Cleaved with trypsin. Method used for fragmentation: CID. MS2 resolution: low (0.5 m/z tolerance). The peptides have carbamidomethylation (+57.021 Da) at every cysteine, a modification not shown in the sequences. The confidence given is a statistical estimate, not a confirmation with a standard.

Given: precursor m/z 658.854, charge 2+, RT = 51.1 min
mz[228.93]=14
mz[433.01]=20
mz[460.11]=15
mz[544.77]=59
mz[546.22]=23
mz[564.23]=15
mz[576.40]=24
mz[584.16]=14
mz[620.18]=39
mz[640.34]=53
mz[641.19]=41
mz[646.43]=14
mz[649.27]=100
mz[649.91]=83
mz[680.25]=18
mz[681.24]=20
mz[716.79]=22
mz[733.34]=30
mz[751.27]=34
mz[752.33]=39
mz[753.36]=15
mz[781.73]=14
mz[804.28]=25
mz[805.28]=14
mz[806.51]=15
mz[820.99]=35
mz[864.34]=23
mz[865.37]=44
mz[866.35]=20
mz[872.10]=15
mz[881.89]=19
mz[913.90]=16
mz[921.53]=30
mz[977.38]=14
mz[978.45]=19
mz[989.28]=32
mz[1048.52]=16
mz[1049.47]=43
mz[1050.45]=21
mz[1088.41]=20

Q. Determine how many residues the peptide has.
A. The peptide is 12 residues long.

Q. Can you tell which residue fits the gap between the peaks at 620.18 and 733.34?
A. The gap equals 113.16 and corresponds to leucine or isoleucine (L/I), which has a residue mass of 113.08.

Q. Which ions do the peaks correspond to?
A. [(649.91, "precursor-18^2+"), (544.77, "y10^2+"), (620.18, "y5"), (989.28, "y9"), (733.34, "y6"), (804.28, "y7"), (1088.41, "y10"), (680.25, "b7-17"), (460.11, "y4"), (584.16, "b6"), (228.93, "b2"), (805.28, "y7 iso1")]

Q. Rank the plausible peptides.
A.
1. VEVGQALCLTAR | firm, 99%